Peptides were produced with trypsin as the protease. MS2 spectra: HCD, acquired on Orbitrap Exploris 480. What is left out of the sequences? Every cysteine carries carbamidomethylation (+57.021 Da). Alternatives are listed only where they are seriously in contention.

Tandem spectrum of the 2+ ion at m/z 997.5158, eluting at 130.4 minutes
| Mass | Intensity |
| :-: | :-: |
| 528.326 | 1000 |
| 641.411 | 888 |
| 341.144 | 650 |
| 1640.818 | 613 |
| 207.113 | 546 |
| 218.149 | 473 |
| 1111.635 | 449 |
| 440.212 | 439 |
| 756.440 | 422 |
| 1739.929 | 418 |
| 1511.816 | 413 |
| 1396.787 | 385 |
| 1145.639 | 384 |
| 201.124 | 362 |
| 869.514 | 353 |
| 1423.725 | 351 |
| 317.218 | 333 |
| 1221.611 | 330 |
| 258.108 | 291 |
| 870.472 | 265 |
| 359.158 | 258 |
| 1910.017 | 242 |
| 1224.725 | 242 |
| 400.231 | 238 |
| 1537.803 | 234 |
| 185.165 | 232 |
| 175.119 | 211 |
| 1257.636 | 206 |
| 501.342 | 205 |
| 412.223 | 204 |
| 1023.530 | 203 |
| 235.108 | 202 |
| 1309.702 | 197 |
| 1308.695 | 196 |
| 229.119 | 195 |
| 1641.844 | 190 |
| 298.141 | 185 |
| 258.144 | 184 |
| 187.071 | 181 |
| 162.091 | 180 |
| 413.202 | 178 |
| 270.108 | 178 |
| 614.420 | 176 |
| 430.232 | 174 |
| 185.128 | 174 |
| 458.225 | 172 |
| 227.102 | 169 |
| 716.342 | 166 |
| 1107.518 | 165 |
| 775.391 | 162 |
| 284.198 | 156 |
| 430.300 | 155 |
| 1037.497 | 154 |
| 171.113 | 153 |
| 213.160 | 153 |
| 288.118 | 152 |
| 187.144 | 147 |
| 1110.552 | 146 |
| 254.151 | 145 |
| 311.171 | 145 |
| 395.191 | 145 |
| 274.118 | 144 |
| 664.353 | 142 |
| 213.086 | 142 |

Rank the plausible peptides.
AGETVLDYGCGSGILAIVAK, secure, 99%

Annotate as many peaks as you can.
218.149 y2+, 317.218 y3+, 430.300 y4+, 501.342 y5+, 614.420 y6+, 1145.639 y12+, 1308.695 y13+, 1423.725 y14+, 258.108 b3+, 359.158 b4+, 458.225 b5+, 201.124 y2-NH3+, 341.144 b4-H2O+, 440.212 b5-H2O+, 430.232 a5+, 258.144 int(SGI), 270.108 int(GET-H2O), 284.198 int(GIL), 288.118 int(GET), 1309.702 y13+ isotope